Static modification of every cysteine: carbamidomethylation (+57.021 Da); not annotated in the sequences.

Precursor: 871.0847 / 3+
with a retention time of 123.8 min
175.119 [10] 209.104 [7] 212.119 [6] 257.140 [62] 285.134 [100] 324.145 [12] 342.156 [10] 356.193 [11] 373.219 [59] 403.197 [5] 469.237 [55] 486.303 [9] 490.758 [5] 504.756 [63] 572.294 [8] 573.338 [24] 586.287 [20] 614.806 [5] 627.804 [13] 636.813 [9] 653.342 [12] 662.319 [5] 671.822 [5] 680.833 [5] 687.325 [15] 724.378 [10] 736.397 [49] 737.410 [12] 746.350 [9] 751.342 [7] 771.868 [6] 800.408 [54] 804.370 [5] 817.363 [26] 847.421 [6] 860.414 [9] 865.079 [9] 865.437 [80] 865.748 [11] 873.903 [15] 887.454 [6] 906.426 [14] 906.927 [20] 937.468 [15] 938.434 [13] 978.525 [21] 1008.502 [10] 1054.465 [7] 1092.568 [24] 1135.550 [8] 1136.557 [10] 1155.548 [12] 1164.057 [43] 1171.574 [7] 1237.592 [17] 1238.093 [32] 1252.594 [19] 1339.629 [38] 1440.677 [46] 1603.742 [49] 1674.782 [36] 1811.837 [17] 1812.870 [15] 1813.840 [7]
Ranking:
#1 HFGPTFIHAYTSCNIEYSIPTR [high]
Mods: only the fixed ones
Formula: C119H171N31O34S
Calculated monoisotopic mass: 2610.2325 Da
Precursor error: -0.1 ppm
Explained intensity: 88%
Bonds covered: 18 of 21
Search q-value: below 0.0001
Protein's organism: Aquifex aeolicus
Residues the ladder does not order: P4-F6, P20-T21
Marked peaks: y1 = 175.12, internal-HA = 209.10, a2 = 257.14, b2 = 285.13, b3-H2O = 324.15, b3 = 342.16, y3-NH3 = 356.19, y3 = 373.22, internal-FGPT = 403.20, b8++ = 469.24, y4 = 486.30, b9++ = 504.76, y5 = 573.34, b10++ = 586.29, b11-H2O++ = 627.80, b11++ = 636.81, b6 = 687.33, y6 = 736.40, b13-H2O++ = 751.34, b7 = 800.41, b14++ = 817.36, p-H2O+++ = 865.08, y7 = 865.44, b15++ = 873.90, y15++ = 906.43, y15++ isotope = 906.93, b8 = 937.47, b16++ = 938.43, y8 = 978.53, b9 = 1008.50, b18-H2O++ = 1054.47, y9 = 1092.57, y19++ = 1135.55, y20-NH3++ = 1155.55, y20++ = 1164.06, b10 = 1171.57, y21++ = 1237.59, y21++ isotope = 1238.09, y10 = 1252.59, y11 = 1339.63, y12 = 1440.68, y13 = 1603.74, y14 = 1674.78, y15 = 1811.84

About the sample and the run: Biological source: Aquifex aeolicus. Conditions of this sample: strain: VF5; material: cells; medium: SME mineral medium with H2/CO2 and thiosulfate; time: late exponential phase; extract: soluble fraction. Digestion enzyme: trypsin. Mass spectrometer Q Exactive, fragmentation HCD.